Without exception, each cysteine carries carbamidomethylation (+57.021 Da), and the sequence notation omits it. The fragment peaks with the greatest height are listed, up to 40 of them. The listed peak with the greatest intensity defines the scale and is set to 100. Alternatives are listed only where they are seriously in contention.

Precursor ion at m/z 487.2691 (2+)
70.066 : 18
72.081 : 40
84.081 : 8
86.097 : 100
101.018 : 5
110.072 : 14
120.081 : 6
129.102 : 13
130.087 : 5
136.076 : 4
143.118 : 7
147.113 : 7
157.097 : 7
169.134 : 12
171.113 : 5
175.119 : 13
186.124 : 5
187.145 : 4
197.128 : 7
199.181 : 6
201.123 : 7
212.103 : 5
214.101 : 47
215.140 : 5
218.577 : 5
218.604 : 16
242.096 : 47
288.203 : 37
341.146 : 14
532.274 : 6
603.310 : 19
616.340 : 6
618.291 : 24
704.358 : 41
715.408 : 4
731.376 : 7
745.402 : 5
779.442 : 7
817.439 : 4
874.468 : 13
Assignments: y1 = 175.119 | y2 = 288.203 | y4 = 532.274 | y5 = 603.310 | y6 = 704.358 | y7 = 817.439 | y8 = 874.468 | b2 = 157.097 | a2 = 129.102 | GI-CO internal = 143.118 | GI internal = 171.113 | IT-CO internal = 187.145 | IT-H2O internal = 197.128 | IT internal = 215.140 | imm. V = 72.081 | imm. L/I = 86.097
Peptide call: VGITAEDLR - 99%
Monoisotopic mass: 972.5240 Da | Observed mass: 972.524 Da | Order taken from the database: E6-D7

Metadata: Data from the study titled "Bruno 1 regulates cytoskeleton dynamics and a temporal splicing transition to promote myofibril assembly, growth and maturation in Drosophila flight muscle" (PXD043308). Taxonomy: Drosophila melanogaster. Sample conditions: material: flight muscle. Cleavage enzyme: trypsin. The instrument in this experiment was Q Exactive HF; ions were fragmented by HCD.